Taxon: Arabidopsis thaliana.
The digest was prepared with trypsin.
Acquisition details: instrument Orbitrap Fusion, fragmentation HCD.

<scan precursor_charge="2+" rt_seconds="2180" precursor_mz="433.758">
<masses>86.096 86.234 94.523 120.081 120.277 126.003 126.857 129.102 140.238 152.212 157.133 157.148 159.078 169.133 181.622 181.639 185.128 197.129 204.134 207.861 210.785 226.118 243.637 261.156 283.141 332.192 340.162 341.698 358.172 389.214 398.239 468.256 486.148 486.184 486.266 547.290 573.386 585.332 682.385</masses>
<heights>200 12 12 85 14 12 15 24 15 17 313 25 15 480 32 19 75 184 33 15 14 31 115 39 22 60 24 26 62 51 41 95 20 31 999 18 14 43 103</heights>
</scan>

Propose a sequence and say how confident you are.
ALPVPGAGGK (prob. 99%)

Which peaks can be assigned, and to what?
y6 486.27 | PV-CO internal 169.13 | a2 157.13 | imm. L/I 86.10 | PV internal 197.13 | y6^2 243.64 | y8 682.39 | b2 185.13 | y4 332.19 | y5 389.21 | y7 585.33 | y9^2 398.24 | y3 261.16 | y2 204.13 | PGA internal 226.12 | y8^2 341.70 | y1-H2O 129.10 | PGAGG internal 340.16 | PGAG internal 283.14